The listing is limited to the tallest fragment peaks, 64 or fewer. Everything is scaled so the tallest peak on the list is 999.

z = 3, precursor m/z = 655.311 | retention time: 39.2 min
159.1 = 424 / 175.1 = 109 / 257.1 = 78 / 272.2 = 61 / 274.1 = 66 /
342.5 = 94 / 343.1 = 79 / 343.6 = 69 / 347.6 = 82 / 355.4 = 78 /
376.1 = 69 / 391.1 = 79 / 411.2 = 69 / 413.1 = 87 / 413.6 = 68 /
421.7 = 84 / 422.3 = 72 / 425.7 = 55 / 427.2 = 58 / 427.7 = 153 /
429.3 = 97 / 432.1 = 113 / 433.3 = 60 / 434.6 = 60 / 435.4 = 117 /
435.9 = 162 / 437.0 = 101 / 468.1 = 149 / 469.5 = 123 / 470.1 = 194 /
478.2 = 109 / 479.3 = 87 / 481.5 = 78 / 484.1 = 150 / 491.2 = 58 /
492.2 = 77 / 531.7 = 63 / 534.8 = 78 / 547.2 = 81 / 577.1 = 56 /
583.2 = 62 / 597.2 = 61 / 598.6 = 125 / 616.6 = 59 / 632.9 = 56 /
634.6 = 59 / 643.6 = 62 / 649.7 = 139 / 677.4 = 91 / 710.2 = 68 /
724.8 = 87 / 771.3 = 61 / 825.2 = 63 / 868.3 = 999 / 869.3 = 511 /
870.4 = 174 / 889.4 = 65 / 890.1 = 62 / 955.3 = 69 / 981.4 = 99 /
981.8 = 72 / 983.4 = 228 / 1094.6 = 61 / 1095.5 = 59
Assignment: WSNKGC(cam)HILPSHDEGAR 99%
Theoretical neutral mass: 1962.9119 Da
Explained intensity: 48%
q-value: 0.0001
Taxon: Mus musculus
Neutral mass: 1962.911 Da
Residues whose order the peaks leave open: N3-K4, G5-H7, E14-A16
Ions assigned:
* 868.3 = y8
* 869.3 = y8 iso1
* 159.1 = W immonium
* 983.4 = b8
* 435.9 = b7^2
* 427.7 = b11^3
* 432.1 = y4
* 175.1 = y1
* 981.4 = y9
* 342.5 = y6^2
* 724.8 = y13^2
* 547.2 = y5
* 492.2 = b8^2
* 274.1 = b2
* 889.4 = y16^2
* 771.3 = y7
* 1094.6 = y10
* 434.6 = y8^2
* 491.2 = y9^2

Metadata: The sample derives from Mus musculus. The enzyme used for digestion was trypsin. Low-resolution MS/MS; allow 0.5 m/z on fragment masses.